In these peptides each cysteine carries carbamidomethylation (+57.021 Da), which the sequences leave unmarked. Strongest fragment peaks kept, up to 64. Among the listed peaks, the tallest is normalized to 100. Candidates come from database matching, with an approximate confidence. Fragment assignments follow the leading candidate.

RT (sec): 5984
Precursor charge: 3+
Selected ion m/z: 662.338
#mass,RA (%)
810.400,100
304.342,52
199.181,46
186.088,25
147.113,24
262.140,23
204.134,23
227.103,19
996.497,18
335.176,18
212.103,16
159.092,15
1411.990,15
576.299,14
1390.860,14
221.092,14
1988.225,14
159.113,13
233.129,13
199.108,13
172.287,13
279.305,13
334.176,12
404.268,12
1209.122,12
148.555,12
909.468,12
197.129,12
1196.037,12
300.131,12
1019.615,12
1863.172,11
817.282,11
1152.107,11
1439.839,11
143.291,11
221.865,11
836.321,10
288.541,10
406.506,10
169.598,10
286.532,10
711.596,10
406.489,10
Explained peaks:
* 147.11 = y1
* 186.09 = b2
* 262.14 = y2
* 300.13 = b3
* 334.18 = int(IYG)
* 576.30 = y5
* 810.40 = y7
* 909.47 = y8
* 996.50 = y9
Candidates:
1) ANNTIYGLAASVFSSNIDK - 90%
Modified residues: none | Chemical formula: C87H137N23O30 | Calculated mass: 1983.9902 Da | Observed mass: 1983.992 Da | Order taken from the database: A1-N2, T4-A10, F13-S14, S15-I17

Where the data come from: The peptides come from proteins digested with trypsin. Instrument for these spectra: Q Exactive.